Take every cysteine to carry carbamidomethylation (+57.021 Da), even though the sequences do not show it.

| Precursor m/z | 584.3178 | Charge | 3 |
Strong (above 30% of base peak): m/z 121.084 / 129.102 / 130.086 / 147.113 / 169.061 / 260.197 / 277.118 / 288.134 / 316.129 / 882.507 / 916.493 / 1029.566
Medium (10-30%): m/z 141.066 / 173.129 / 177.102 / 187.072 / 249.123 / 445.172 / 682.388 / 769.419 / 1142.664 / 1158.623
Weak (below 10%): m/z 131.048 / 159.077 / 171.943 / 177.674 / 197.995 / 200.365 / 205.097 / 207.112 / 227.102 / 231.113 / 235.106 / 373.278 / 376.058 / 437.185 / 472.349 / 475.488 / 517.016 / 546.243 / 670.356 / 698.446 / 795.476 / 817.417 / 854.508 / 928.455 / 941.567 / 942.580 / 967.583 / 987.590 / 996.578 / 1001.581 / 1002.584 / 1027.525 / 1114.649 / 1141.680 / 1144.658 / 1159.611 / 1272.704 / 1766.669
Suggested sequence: EGFEFSISRPEVIIK, probability 0.99
Elemental formula: C81H127N19O24
Monoisotopic mass: 1749.9301 Da
Error: +0.8 ppm
Matched intensity: 42%
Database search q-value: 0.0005
Measured neutral mass: 1749.932 Da
Stretches of unproven order: E1-G2, F3-F5, S6-I7, S8-R9, P10-E11
Annotated peaks: {"147.11": "y1 +K", "260.20": "y2 +I", "373.28": "y3 +I", "472.35": "y4 +V", "698.45": "y6 +PE", "941.57": "y8 +SR", "1141.68": "y10 +SI", "187.07": "b2 +EG", "129.10": "y1-H2O", "130.09": "y1-NH3", "169.06": "b2-H2O", "316.13": "b3-H2O", "445.17": "b4-H2O", "159.08": "a2"}

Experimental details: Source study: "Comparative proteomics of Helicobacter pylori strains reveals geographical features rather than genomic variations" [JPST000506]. Sample conditions: organism: Helicobacter pylori. The digesting enzyme was trypsin.